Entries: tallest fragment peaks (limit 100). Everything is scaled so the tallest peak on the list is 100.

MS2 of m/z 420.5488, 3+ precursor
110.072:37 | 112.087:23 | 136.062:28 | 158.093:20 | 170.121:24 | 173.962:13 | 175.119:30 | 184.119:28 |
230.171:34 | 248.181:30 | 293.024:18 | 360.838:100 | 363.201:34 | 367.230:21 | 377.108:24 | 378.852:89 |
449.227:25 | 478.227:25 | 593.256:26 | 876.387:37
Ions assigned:
m/z 110.072: imm(H)
m/z 112.087: imm(R-NH3)
m/z 158.093: y1-NH3
m/z 175.119: y1
m/z 184.119: b1 2+
m/z 230.171: whole tag
m/z 363.201: y3
m/z 367.230: b1
m/z 449.227: b6 2+
m/z 478.227: y4
m/z 593.256: y5
m/z 876.387: y8-NH3
Interpretation: [TMT6plex]-HSGRDDTSR (firm, 99%)
Modified residues: a TMT 6/10/11-plex tag on the N-terminus | Molecular formula: C46[13C]4H83N18[15N]O19 | Calculated mass: 1258.6217 Da | Error: +2.3 ppm | Explained intensity: 51% | From protein: U1 small nuclear ribonucleoprotein 70 kDa (Snrnp70, Q62376) | Organism: Mus musculus | Observed mass: 1258.625 Da | Order not fixed by the main ion series: S2-R4, T7-S8

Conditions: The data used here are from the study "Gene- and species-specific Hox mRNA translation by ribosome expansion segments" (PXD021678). Sample from Mus musculus. Conditions of this sample: strain: C3H/10T1/2; material: cell lysate; extract: 4xS1m aptamer RNA pulldown, RNase A eluate. Protein cleavage by trypsin. Instrument used: LTQ Orbitrap Elite. Fragmentation used: HCD.